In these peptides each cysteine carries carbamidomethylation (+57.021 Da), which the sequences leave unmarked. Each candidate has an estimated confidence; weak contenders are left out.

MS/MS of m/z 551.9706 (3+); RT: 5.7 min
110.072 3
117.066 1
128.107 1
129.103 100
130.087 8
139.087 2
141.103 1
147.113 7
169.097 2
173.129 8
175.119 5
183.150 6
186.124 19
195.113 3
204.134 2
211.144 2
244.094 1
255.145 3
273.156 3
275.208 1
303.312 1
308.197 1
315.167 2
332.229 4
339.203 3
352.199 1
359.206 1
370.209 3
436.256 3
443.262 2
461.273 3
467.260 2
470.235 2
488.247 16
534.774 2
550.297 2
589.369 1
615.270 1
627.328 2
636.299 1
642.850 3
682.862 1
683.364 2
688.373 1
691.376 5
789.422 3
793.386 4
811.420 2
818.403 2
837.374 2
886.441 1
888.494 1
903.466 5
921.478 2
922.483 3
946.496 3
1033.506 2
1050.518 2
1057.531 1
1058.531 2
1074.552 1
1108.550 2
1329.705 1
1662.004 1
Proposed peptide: SGKPPLQNNEKEGKK, probability 99%
Chemical formula: C70H120N22O24
Calculated monoisotopic mass: 1652.8846 Da
Precursor mass error: +3.3 ppm
Intensity explained: 56%
Bonds covered: 10 of 14
Protein match: ATP-binding cassette sub-family D member 3 (Abcd3, P55096)
Observed mass: 1652.890 Da
Residues the ladder does not order: S1-K3, N8-E10
Fragment ions:
y1-H2O	129.103
y1-NH3	130.087
y1	147.113
y12^2	691.376
y3	332.229
b4	370.209
y4	461.273
b3-H2O	255.145
b3	273.156
y8	946.496
y11^2	642.850
y4-H2O	443.262
y12-NH3^2 isotope	683.364
b5	467.260
y9-NH3 isotope	1058.531
y9	1074.552
y12-NH3^2	682.862
y5	589.369
b4-H2O	352.199
y9-NH3	1057.531
a2	117.066
y2	275.208

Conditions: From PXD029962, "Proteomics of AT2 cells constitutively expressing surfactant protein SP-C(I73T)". Sample origin: Mus musculus. Conditions of this sample: strain: C57BL/6J; material: isolated lung alveolar type 2 cells; genotype: wild type (WT/CreERT). The peptides result from digestion with trypsin. Mass spectrometer Q Exactive HF, fragmentation HCD.